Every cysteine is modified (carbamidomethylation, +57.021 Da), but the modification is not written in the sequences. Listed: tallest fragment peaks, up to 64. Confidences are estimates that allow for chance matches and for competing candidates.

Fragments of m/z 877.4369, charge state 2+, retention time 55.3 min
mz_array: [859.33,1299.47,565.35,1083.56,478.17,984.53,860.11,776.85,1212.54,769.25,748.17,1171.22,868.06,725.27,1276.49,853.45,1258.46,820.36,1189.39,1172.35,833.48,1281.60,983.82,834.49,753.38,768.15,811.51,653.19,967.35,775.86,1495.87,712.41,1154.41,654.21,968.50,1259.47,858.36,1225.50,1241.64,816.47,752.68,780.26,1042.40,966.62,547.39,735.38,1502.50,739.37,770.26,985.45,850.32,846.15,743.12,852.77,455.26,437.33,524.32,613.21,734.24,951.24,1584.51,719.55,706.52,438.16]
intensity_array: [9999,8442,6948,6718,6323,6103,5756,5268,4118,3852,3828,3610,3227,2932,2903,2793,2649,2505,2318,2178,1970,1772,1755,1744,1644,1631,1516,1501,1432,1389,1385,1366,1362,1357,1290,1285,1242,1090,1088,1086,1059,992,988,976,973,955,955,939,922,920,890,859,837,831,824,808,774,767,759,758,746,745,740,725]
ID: NSGPVSEVNTGFSPEVK[+6.0201]
Assignment confidence: 99%
Modified residues: a heavy SILAC label on K17; Formula: C69[13C]6H118N20O28; Calculated monoisotopic mass: 1752.8626 Da; Error: -1.9 ppm; Backbone bonds with an ion: 12 of 16; From protein: Serine/arginine repetitive matrix protein 2 (Srrm2, Q8BTI8); Residues: 1293-1309; Protein's organism: Mus musculus; Observed mass: 1752.859 Da; Stretches of unproven order: P4-V5, N9-T10, P14-E15, V16-K17
Fragment annotation:
437.33 b5-H2O
455.26 b5
478.17 y4
524.32 b6-H2O
565.35 y5
653.19 b7-H2O
712.41 y6
748.17 y14 2+
753.38 b8-NH3
769.25 y7
776.85 y15 2+
820.36 y16 2+
853.45 y8-NH3
868.06 p-H2O 2+
967.35 b10-H2O or y9-NH3
984.53 y9
1042.40 b11
1083.56 y10
1189.39 b12
1212.54 y11
1258.46 b13-H2O
1276.49 b13
1281.60 y12-H2O
1299.47 y12
1495.87 y14
1502.50 b15
1584.51 b16-NH3

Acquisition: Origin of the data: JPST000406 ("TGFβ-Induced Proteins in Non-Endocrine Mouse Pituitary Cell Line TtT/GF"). The sample was sourced from Mus musculus. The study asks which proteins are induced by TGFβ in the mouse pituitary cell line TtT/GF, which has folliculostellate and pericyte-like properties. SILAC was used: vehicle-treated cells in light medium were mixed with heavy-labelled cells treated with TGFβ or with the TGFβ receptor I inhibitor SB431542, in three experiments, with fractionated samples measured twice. Conditions of this sample: strain: TtT/GF; material: cultured cells; silac mix: vehicle (light) and TGFβ (heavy); fraction: fraction 4. Digested with trypsin. Which instrument? LTQ Orbitrap. MS2 resolution: low (0.5 m/z tolerance).